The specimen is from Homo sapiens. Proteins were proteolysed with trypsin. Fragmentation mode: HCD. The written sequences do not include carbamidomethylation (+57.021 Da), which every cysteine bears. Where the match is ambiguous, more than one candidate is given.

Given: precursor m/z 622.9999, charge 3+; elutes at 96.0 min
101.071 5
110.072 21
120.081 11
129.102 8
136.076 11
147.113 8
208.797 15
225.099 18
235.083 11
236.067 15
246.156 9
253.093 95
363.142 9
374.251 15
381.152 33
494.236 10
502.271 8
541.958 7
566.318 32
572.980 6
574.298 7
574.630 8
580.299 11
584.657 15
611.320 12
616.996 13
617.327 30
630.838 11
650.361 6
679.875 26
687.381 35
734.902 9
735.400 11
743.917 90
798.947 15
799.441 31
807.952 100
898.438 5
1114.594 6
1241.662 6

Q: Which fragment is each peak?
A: 147.113 [y1]; 374.251 [y3]; 650.361 [y5]; 566.318 [y9 2+]; 630.838 [y10 2+]; 687.381 [y11 2+]; 743.917 [y12 2+]; 807.952 [y13 2+]; 584.657 [y14 3+]; 253.093 [b2]; 381.152 [b3]; 494.236 [b4]; 129.102 [y1-H2O]; 1114.594 [y9-NH3]; 798.947 [y13-H2O 2+]; 799.441 [y13-NH3 2+]; 235.083 [b2-H2O]; 363.142 [b3-H2O]; 225.099 [a2]; 616.996 [parent-H2O 3+]; 617.327 [parent-NH3 3+]; 101.071 [imm. Q]; 110.072 [imm. H]; 120.081 [imm. F]

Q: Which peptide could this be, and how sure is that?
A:
* DHQLLEPIRDFEARK: very high